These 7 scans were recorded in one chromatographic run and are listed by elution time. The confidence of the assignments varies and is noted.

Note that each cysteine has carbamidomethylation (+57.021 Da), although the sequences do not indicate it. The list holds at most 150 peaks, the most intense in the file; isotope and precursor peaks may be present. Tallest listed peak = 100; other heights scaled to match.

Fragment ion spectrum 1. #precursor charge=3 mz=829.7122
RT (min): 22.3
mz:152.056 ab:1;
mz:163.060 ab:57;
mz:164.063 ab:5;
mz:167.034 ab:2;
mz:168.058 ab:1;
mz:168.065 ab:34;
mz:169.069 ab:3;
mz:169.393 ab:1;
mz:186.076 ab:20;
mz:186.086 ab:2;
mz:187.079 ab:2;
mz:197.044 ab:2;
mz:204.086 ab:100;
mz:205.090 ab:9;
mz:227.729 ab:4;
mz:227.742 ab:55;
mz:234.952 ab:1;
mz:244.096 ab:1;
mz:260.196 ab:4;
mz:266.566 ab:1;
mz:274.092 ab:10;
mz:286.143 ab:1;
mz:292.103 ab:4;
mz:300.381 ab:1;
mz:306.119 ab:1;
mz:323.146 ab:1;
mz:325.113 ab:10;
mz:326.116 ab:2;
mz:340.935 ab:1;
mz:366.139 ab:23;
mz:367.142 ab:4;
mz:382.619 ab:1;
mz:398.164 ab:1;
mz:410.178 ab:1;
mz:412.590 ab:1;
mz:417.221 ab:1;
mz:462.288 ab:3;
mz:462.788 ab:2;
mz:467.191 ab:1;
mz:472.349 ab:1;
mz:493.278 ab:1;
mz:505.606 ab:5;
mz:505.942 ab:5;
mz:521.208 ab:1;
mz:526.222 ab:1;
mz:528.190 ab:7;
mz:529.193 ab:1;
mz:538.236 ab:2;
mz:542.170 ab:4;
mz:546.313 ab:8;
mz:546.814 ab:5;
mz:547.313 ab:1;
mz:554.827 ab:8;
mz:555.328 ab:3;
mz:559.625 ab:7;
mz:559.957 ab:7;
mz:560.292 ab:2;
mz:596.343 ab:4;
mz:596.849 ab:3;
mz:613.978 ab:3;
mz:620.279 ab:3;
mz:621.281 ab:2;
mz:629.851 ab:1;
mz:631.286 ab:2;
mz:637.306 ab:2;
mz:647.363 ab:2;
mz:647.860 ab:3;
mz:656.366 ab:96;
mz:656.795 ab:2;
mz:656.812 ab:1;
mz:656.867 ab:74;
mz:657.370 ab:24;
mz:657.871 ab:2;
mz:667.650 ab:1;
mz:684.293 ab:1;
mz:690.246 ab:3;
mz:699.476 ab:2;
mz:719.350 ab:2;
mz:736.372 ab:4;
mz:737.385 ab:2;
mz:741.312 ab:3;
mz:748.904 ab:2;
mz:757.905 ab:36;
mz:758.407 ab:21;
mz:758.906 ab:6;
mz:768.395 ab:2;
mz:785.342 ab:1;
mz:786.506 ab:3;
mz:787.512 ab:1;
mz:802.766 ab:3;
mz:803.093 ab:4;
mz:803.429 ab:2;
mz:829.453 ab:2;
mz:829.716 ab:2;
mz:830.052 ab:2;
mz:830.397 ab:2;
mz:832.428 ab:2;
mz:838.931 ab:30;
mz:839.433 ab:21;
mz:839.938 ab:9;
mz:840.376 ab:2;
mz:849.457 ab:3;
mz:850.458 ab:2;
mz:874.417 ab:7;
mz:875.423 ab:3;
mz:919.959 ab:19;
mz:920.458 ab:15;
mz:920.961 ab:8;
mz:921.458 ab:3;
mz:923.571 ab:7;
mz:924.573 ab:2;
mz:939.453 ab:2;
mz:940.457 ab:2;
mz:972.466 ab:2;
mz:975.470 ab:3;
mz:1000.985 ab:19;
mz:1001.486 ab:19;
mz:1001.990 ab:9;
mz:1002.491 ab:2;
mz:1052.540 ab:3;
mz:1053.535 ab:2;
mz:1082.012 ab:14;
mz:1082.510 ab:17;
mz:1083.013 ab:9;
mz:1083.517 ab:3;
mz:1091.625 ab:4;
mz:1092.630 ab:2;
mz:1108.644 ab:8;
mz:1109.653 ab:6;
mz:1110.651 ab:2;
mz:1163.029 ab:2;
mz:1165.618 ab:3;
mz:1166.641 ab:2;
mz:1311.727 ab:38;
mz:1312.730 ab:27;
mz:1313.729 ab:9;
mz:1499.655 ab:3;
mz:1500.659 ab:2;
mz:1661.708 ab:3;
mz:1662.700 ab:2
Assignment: ANHSGAVVLLK carrying about 1378 Da of N-glycan of unsettled composition
Assignment confidence: strong, 90%
Observed mass: 2486.115 Da
Fragment ions:
y(2): 260.196
y(4): 472.349
y(7): 699.476
y(8): 786.506
y(9): 923.571
y(9)^2: 462.288
b(2): 186.086
b(3): 323.146
b(4): 410.178
b(6): 538.236
b(7): 637.306
b(8): 736.372
b(9): 849.457
b(3)-NH3: 306.119
b(6)-NH3: 521.208
b(7)-NH3: 620.279
b(8)-NH3: 719.350
b(9)-NH3: 832.428
HexNAc-2H2O oxonium: 168.065
HexNAc-H2O oxonium: 186.076
HexNAc oxonium: 204.086
HexHexNAc oxonium: 366.139
Y2^3: 505.606
Hex2HexNAc oxonium: 528.190
Y0^2: 554.827
Y3^3: 559.625
Y1^2: 656.366
Y2^2: 757.905
Y3^2: 838.931
Y4^2: 919.959
Y5^2: 1000.985
Y0: 1108.644
Y1: 1311.727
parent^3: 829.716
HexNAc-2H2O oxonium iso1: 169.069
HexNAc-H2O oxonium iso1: 187.079
HexNAc oxonium iso1: 205.090
HexHexNAc oxonium iso1: 367.142
y(9)^2 iso1: 462.788
Y2^3 iso1: 505.942
Hex2HexNAc oxonium iso1: 529.193
Y0^2 iso1: 555.328
Y3^3 iso1: 559.957
Y3^3 iso2: 560.292
b(7)-NH3 iso1: 621.281
Y1^2 iso1: 656.867
Y1^2 iso2: 657.370
Y1^2 iso3: 657.871
Y2^2 iso1: 758.407
Y2^2 iso2: 758.906
y(8) iso1: 787.512
parent^3 iso1: 830.052
Y3^2 iso1: 839.433
Y3^2 iso2: 839.938
b(9) iso1: 850.458
Y4^2 iso1: 920.458
Y4^2 iso2: 920.961
Y4^2 iso3: 921.458
y(9) iso1: 924.573
Y5^2 iso1: 1001.486
Y5^2 iso2: 1001.990
Y5^2 iso3: 1002.491
Y0 iso1: 1109.653
Y0 iso2: 1110.651
Y1 iso1: 1312.730
Y1 iso2: 1313.729

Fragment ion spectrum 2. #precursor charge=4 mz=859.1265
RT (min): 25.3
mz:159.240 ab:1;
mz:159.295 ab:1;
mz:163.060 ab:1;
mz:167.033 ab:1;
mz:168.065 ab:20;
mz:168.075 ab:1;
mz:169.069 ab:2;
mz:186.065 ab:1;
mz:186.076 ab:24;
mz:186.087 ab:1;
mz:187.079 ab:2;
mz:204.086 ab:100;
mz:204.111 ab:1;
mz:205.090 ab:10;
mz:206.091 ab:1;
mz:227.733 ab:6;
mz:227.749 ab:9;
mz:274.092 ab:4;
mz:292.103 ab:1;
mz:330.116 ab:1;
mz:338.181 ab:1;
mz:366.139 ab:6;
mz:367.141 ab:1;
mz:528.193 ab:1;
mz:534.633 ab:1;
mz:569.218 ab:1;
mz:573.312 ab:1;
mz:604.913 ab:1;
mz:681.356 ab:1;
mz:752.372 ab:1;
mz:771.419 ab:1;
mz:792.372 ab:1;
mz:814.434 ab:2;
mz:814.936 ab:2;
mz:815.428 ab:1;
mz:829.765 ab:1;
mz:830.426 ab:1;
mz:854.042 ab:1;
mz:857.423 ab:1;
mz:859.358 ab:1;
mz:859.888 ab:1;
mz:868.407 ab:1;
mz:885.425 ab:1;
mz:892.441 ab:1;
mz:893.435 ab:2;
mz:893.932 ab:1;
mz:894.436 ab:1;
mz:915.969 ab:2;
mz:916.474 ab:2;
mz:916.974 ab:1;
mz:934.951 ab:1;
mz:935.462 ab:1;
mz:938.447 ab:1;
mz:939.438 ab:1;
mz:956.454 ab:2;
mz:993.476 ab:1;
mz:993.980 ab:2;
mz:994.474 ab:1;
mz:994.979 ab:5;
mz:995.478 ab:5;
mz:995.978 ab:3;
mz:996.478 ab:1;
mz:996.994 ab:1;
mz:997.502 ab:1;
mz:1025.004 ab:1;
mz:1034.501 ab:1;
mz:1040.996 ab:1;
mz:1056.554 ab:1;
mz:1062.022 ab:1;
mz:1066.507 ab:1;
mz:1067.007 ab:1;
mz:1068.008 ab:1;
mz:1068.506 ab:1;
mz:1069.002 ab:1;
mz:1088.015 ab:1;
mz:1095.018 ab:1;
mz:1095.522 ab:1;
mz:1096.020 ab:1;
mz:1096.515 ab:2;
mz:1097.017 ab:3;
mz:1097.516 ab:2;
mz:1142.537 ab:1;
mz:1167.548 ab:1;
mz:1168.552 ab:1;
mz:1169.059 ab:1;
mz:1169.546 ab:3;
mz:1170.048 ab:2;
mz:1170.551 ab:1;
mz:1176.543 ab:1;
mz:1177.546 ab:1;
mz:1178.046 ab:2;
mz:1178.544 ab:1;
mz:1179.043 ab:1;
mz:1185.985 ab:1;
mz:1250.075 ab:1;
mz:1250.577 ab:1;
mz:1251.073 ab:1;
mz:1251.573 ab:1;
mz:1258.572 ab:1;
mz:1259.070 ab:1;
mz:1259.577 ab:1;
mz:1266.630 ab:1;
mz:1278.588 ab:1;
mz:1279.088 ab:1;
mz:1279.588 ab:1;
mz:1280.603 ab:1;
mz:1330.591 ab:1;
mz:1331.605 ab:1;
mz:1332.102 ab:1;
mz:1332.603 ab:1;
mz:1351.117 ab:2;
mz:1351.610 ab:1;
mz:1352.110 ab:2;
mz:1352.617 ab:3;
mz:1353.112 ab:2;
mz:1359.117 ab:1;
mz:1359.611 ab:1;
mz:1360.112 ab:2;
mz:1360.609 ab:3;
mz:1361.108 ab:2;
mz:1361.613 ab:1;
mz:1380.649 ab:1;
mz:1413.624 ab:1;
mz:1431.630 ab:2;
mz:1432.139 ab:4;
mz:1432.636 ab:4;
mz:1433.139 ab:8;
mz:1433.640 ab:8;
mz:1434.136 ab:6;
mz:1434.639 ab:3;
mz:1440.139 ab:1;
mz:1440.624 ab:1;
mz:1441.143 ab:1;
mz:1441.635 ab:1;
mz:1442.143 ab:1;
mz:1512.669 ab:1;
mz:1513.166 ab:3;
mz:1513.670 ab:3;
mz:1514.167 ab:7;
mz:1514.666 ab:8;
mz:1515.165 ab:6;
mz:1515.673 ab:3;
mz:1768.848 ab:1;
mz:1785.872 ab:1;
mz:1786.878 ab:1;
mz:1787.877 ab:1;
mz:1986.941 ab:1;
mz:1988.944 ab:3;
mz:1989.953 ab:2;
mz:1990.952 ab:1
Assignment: no peptide assigned
Observed mass: 3432.477 Da

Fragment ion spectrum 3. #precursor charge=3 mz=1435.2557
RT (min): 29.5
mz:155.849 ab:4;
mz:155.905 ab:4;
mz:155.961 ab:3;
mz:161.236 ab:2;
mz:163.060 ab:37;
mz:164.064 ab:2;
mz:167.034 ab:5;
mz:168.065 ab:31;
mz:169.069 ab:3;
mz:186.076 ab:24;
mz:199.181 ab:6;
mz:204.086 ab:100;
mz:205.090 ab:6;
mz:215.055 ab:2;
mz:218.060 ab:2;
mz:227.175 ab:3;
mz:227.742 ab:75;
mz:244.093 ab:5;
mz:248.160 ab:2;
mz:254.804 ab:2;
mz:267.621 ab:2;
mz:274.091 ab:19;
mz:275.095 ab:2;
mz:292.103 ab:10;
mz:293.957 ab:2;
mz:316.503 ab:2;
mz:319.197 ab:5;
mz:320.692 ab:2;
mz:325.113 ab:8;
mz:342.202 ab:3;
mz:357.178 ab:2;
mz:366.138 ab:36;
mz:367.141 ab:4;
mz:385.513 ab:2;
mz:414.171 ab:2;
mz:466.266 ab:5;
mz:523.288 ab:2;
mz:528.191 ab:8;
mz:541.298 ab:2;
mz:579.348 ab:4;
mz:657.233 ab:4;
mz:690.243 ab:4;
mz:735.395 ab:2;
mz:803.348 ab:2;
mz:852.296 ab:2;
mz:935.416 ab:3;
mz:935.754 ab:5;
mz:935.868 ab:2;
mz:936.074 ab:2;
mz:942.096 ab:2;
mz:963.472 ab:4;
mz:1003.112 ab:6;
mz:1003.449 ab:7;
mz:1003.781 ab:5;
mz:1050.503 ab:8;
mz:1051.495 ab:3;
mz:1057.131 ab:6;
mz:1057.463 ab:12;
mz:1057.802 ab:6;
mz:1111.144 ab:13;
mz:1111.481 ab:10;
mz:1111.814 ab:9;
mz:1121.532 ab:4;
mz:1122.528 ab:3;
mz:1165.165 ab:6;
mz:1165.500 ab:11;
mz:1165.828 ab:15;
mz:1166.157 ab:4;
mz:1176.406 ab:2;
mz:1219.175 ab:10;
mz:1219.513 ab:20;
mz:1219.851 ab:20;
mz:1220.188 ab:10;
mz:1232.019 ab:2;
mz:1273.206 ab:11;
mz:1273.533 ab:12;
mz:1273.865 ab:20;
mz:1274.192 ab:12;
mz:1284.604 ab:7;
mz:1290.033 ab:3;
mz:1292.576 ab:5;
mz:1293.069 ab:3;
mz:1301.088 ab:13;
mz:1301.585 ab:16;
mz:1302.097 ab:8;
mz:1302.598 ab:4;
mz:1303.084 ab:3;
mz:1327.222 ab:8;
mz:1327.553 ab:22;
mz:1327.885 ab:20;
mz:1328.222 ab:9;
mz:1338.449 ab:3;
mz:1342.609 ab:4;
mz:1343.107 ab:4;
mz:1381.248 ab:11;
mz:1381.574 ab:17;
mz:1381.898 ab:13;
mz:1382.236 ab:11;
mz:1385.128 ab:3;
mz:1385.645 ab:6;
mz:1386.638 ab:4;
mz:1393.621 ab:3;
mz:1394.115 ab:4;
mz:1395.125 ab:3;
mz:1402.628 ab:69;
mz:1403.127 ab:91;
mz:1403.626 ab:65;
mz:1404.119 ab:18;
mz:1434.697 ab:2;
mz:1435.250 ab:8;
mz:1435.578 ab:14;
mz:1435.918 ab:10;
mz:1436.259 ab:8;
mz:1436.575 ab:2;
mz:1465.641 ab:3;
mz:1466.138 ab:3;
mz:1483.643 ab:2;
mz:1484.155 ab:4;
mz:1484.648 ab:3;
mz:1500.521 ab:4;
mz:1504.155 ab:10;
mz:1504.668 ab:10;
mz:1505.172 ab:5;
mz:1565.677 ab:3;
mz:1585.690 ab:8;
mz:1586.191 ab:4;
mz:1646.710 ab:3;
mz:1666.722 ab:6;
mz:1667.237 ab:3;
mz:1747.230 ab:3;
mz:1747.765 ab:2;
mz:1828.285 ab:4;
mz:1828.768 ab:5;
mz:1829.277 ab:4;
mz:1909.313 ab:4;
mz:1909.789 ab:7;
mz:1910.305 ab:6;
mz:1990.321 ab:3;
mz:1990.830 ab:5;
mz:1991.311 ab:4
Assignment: ILDQACGTDNQTYASSCHLFATK plus an N-glycan near 1703 Da; its composition is open
Assignment confidence: strong, 90%
Observed mass: 4302.745 Da
Fragment ions:
y(2): 248.160
y(3): 319.197
y(4): 466.266
y(5): 579.348
y(8): 963.472
y(9): 1050.503
y(10): 1121.532
y(11): 1284.604
b(2): 227.175
b(3): 342.202
b(5): 541.298
b(5)-H2O: 523.288
a(2): 199.181
HexNAc-2H2O oxonium: 168.065
HexNAc-H2O oxonium: 186.076
HexNAc oxonium: 204.086
HexHexNAc oxonium: 366.138
Hex2HexNAc oxonium: 528.191
Y1^3: 935.416
Y2^3: 1003.112
Y3^3: 1057.131
Y4^3: 1111.144
Y5^3: 1165.165
Y0^2: 1301.088
Y1^2: 1402.628
Y2^2: 1504.155
Y5^2: 1747.230
parent^3: 1435.250
int CG: 218.060
int DQ: 244.093
int LDQ: 357.178
HexNAc-2H2O oxonium iso1: 169.069
HexNAc oxonium iso1: 205.090
HexHexNAc oxonium iso1: 367.141
Y1^3 iso1: 935.754
Y2^3 iso1: 1003.449
Y2^3 iso2: 1003.781
Y3^3 iso1: 1057.463
Y3^3 iso2: 1057.802
Y4^3 iso1: 1111.481
Y4^3 iso2: 1111.814
y(10) iso1: 1122.528
Y5^3 iso1: 1165.500
Y5^3 iso2: 1165.828
Y5^3 iso3: 1166.157
Y0^2 iso1: 1301.585
Y0^2 iso2: 1302.097
Y0^2 iso3: 1302.598
Y1^2 iso1: 1403.127
Y1^2 iso2: 1403.626
Y1^2 iso3: 1404.119
parent^3 iso1: 1435.578
parent^3 iso2: 1435.918
parent^3 iso3: 1436.259
Y2^2 iso1: 1504.668
Y2^2 iso2: 1505.172

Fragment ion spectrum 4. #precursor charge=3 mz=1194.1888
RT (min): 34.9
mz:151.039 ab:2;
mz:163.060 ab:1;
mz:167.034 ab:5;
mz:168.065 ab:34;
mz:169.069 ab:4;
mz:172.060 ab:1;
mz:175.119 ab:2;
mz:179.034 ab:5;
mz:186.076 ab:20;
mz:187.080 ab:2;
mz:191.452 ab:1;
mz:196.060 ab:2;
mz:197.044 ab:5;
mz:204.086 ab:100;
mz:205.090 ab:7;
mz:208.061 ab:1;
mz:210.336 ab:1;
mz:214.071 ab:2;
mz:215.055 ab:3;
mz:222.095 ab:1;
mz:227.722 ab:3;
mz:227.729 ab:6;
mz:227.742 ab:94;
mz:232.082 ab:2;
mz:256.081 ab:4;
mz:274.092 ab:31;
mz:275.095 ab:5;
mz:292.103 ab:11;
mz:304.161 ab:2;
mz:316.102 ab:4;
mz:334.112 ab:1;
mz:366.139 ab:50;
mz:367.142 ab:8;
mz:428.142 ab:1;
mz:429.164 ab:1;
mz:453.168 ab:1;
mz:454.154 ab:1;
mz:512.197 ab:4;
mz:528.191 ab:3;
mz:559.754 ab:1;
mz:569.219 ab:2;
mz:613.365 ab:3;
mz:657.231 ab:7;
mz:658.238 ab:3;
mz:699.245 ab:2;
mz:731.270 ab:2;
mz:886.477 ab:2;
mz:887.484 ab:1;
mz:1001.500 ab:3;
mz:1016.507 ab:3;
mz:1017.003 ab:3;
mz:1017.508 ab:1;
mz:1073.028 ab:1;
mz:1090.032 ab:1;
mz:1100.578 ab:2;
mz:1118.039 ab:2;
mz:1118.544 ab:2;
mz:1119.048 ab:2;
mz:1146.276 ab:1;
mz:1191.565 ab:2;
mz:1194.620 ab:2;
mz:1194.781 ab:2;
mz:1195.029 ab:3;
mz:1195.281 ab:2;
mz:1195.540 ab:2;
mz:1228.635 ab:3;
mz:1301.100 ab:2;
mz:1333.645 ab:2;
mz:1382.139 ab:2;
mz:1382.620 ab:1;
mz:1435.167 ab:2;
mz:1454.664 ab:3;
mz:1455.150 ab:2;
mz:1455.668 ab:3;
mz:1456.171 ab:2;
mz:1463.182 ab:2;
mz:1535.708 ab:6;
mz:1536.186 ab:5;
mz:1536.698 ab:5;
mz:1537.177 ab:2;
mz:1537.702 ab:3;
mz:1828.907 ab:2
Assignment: SGGNATLQVDSWPVIER with an N-glycan of about 1752 Da, composition not settled
Assignment confidence: strong, 90%
Observed mass: 3579.545 Da
Fragment ions:
y(1): 175.119
y(2): 304.161
y(5): 613.365
y(7): 886.477
y(8): 1001.500
y(9): 1100.578
y(10): 1228.635
HexNAc-2H2O oxonium: 168.065
HexNAc-H2O oxonium: 186.076
HexNAc oxonium: 204.086
NeuAc-H2O oxonium: 274.092
NeuAc oxonium: 292.103
HexHexNAc oxonium: 366.139
Hex2HexNAc oxonium: 528.191
HexHexNAcNeuAc oxonium: 657.231
Y1^2: 1016.507
Y2^2: 1118.039
Y0: 1828.907
HexNAc-2H2O oxonium iso1: 169.069
HexNAc-H2O oxonium iso1: 187.080
HexNAc oxonium iso1: 205.090
NeuAc-H2O oxonium iso1: 275.095
HexHexNAc oxonium iso1: 367.142
HexHexNAcNeuAc oxonium iso1: 658.238
y(7) iso1: 887.484
Y1^2 iso1: 1017.003
Y1^2 iso2: 1017.508
Y2^2 iso1: 1118.544
Y2^2 iso2: 1119.048

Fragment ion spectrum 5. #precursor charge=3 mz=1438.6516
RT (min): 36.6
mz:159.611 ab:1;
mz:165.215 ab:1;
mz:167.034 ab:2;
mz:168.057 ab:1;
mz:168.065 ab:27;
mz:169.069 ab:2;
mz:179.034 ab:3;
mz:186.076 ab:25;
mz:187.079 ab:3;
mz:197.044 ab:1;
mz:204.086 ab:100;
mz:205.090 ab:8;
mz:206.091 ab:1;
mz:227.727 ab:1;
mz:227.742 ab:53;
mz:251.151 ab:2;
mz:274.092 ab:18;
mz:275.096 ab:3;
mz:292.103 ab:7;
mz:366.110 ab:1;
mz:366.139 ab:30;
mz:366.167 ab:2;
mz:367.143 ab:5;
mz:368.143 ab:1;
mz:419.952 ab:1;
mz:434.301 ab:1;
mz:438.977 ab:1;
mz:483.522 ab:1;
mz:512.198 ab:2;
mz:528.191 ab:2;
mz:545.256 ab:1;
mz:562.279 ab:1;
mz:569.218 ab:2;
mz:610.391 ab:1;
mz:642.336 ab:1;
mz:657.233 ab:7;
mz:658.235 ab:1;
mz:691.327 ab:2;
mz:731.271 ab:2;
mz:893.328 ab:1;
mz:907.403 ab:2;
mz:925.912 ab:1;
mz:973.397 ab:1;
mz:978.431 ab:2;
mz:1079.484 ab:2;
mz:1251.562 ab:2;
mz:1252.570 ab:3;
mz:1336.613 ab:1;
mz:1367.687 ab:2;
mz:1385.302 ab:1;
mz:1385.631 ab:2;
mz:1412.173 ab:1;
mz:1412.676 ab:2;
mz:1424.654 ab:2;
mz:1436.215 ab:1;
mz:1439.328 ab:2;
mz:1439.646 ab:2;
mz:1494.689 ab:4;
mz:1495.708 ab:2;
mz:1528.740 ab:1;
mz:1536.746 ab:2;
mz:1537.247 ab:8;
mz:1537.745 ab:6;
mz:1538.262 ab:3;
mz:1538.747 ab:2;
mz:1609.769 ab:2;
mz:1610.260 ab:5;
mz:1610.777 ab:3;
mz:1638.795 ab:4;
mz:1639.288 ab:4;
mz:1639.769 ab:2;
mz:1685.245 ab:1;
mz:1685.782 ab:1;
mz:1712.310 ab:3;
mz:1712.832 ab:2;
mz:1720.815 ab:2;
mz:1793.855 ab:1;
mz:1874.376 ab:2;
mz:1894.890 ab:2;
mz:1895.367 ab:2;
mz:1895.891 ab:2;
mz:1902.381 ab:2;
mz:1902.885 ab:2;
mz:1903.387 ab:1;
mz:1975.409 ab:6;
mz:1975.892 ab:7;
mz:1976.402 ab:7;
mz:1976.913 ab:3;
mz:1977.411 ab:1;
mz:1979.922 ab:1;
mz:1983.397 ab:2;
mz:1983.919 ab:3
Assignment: LHPNVTLDGESLVATATATASEEQEGTK with an N-glycan of about 1445 Da, composition not settled
Assignment confidence: strong, 90%
Observed mass: 4312.933 Da
Fragment ions:
y(5): 562.279
y(6): 691.327
y(8): 907.403
y(9): 978.431
y(10): 1079.484
y(12): 1251.562
y(15): 1494.689
y(18): 1793.855
y(20): 1979.922
b(2): 251.151
y(5)-NH3: 545.256
HexNAc-2H2O oxonium: 168.065
HexNAc-H2O oxonium: 186.076
HexNAc oxonium: 204.086
HexHexNAc oxonium: 366.139
HexHexNAcFuc oxonium: 512.198
Hex2HexNAc oxonium: 528.191
Y1^2: 1536.746
Y1+Fuc^2: 1609.769
HexNAc-2H2O oxonium iso1: 169.069
HexNAc-H2O oxonium iso1: 187.079
HexNAc oxonium iso1: 205.090
HexNAc oxonium iso2: 206.091
HexHexNAc oxonium iso1: 367.143
HexHexNAc oxonium iso2: 368.143
y(12) iso1: 1252.570
Y1+Fuc^2 iso1: 1610.260

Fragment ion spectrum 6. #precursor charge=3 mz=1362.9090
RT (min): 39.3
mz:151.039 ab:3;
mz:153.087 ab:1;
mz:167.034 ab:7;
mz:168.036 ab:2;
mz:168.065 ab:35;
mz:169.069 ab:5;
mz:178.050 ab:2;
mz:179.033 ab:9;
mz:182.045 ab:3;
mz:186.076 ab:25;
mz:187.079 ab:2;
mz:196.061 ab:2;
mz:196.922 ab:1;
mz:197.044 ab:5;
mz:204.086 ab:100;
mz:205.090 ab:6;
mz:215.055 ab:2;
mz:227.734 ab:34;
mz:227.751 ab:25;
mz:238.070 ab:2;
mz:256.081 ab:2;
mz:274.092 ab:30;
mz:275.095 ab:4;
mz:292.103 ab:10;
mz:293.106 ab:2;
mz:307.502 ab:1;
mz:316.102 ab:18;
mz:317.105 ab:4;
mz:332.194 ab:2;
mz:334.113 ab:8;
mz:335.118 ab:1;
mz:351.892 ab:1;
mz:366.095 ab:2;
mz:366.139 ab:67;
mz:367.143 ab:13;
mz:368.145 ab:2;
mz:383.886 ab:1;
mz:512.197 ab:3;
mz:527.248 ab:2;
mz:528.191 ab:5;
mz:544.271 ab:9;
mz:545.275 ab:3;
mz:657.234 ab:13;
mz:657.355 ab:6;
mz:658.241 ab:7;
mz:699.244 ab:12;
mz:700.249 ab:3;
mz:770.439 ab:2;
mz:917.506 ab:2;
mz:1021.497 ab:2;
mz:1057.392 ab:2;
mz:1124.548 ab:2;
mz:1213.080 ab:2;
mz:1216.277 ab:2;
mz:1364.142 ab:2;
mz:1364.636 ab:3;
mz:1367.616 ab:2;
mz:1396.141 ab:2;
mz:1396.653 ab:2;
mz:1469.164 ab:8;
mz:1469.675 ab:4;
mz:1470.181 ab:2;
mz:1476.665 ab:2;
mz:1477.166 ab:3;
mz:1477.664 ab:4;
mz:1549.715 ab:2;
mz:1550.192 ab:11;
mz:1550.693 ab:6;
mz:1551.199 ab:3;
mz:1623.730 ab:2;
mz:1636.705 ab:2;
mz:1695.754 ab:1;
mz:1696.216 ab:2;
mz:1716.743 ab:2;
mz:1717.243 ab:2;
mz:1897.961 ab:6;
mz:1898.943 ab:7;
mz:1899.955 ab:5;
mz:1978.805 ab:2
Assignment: YTGN(+2391.86)ASALFILPDQGK
Assignment confidence: strong, 90%
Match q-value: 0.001 | Observed mass: 4085.705 Da
Fragment ions:
y(3): 332.194
y(5): 544.271
y(6): 657.355
y(7): 770.439
y(8): 917.506
y(5)-NH3: 527.248
b(10)-NH3: 1021.497
HexNAc-2H2O oxonium: 168.065
HexNAc-H2O oxonium: 186.076
HexNAc oxonium: 204.086
NeuAc-H2O oxonium: 274.092
NeuAc oxonium: 292.103
HexHexNAc oxonium: 366.139
HexHexNAcFuc oxonium: 512.197
Hex2HexNAc oxonium: 528.191
HexHexNAcNeuAc oxonium: 657.234
Y4^2: 1213.080
Y1: 1897.961
HexNAc-2H2O oxonium iso1: 169.069
HexNAc-H2O oxonium iso1: 187.079
HexNAc oxonium iso1: 205.090
NeuAc-H2O oxonium iso1: 275.095
NeuAc oxonium iso1: 293.106
HexHexNAc oxonium iso1: 367.143
HexHexNAc oxonium iso2: 368.145
y(5) iso1: 545.275
HexHexNAcNeuAc oxonium iso1: 658.241

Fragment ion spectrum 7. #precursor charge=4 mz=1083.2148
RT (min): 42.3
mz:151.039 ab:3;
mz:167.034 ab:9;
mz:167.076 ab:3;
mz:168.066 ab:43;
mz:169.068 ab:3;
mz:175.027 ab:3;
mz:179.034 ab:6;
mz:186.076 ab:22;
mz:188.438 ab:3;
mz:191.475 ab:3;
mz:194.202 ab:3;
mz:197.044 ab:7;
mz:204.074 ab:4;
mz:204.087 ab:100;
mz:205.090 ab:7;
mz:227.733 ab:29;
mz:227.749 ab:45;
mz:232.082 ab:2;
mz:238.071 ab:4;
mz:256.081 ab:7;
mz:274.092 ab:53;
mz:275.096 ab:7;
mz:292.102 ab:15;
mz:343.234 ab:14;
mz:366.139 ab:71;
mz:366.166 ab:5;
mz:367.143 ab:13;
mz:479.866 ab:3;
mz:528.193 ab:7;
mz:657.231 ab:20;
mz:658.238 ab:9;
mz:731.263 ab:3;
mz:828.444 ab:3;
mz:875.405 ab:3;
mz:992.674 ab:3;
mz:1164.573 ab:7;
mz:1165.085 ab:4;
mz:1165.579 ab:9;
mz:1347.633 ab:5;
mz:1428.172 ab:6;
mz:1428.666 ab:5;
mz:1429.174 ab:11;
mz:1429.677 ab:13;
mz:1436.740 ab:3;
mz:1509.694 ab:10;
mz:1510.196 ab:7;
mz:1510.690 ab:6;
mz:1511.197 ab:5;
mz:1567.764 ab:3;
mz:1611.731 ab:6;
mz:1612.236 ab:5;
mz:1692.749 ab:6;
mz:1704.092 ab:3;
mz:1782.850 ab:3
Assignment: LTN(+2204.77)QTMGFSFAVEQDIPVK
Assignment confidence: strong, 90%
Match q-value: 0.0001 | Observed mass: 4328.830 Da
Fragment ions:
y(3): 343.234
y(7): 828.444
y(13): 1436.740
y(14): 1567.764
b(16): 1782.850
b(8)-H2O: 875.405
HexNAc-2H2O oxonium: 168.066
HexNAc-H2O oxonium: 186.076
HexNAc oxonium: 204.087
NeuAc-H2O oxonium: 274.092
NeuAc oxonium: 292.102
HexHexNAc oxonium: 366.139
Hex2HexNAc oxonium: 528.193
HexHexNAcNeuAc oxonium: 657.231
Y1^2: 1164.573
Y4^2: 1428.172
HexNAc-2H2O oxonium iso1: 169.068
HexNAc oxonium iso1: 205.090
NeuAc-H2O oxonium iso1: 275.096
HexHexNAc oxonium iso1: 367.143
HexHexNAcNeuAc oxonium iso1: 658.238
Y1^2 iso1: 1165.085
Y1^2 iso2: 1165.579
Y4^2 iso1: 1428.666
Y4^2 iso2: 1429.174
Y4^2 iso3: 1429.677

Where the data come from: Digestion: trypsin. Which fragmentation method? HCD.